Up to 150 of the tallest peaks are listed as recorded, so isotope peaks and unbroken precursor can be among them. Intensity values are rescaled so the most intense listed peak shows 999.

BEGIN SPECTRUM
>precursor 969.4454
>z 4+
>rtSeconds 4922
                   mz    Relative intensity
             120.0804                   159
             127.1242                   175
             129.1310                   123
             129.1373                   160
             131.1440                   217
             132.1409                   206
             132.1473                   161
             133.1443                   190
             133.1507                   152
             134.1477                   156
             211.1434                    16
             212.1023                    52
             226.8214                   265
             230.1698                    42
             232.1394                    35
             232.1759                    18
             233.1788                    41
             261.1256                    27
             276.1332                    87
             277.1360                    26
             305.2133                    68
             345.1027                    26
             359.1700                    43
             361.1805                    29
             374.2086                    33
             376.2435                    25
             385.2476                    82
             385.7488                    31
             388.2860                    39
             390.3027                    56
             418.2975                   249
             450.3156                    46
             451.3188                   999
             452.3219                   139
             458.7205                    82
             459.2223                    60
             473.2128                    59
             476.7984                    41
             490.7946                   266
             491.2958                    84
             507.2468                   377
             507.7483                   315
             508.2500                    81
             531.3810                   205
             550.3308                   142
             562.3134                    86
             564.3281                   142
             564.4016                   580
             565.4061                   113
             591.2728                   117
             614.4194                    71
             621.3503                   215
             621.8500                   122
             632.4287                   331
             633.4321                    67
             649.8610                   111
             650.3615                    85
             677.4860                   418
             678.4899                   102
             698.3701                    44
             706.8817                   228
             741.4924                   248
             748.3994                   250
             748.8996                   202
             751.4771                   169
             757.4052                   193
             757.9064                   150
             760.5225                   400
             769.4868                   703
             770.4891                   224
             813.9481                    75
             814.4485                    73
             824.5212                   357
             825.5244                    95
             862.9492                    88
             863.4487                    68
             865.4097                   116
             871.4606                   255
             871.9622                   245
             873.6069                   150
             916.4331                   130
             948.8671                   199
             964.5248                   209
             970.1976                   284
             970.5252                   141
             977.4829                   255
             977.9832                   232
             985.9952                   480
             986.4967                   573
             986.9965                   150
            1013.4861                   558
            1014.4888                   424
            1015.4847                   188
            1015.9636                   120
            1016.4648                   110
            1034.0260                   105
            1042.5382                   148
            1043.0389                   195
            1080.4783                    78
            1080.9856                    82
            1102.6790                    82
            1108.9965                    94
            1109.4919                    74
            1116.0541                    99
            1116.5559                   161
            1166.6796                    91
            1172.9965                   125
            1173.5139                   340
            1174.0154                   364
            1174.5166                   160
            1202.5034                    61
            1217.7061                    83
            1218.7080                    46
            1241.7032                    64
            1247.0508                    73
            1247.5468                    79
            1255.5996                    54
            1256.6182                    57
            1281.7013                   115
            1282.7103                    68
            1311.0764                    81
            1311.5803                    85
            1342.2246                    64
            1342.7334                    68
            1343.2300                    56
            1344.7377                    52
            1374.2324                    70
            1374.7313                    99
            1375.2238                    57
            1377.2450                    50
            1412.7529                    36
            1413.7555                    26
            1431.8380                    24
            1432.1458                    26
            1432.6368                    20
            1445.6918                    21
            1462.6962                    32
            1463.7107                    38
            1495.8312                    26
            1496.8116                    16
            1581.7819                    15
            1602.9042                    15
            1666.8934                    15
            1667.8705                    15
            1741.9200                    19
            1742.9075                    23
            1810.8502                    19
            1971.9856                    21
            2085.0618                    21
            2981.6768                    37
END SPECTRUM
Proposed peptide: [TMTpro]-QEWQEENTLHEWDEGEFQLEPPLDTEEGR
Match probability: 0.90
Other contenders: none in contention
Chemical formula: C163[13C]7H245N41[15N]2O61
Precursor mass error: -1.1 ppm
Explained intensity: 22%
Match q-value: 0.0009
Measured neutral mass: 3873.752 Da
Peak annotations:
ion	m/z
y2	232.1394
y3	361.1805
y5	591.2728
y8	916.4331
y8^2+	458.7205
y9	1013.4861
y9^2+	507.2468
y11	1255.5996
b2	562.3134
b3	748.3994
b9	1462.6962
b9-17	1445.6918
imm. F	120.0804
tag ion	305.2133
reporter	127.1242
reporter	129.1310
reporter	129.1373
reporter	131.1440
reporter	132.1409
reporter	132.1473
reporter	133.1443
reporter	133.1507
reporter	134.1477
y8^2+ isotope	459.2223
y9^2+ isotope	507.7483
y9^2+ 2nd isotope	508.2500
y9 isotope	1014.4888
y9 2nd isotope	1015.4847
b9 isotope	1463.7107

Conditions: Digestion of the proteins employed trypsin. Source instrument: Orbitrap Fusion Lumos.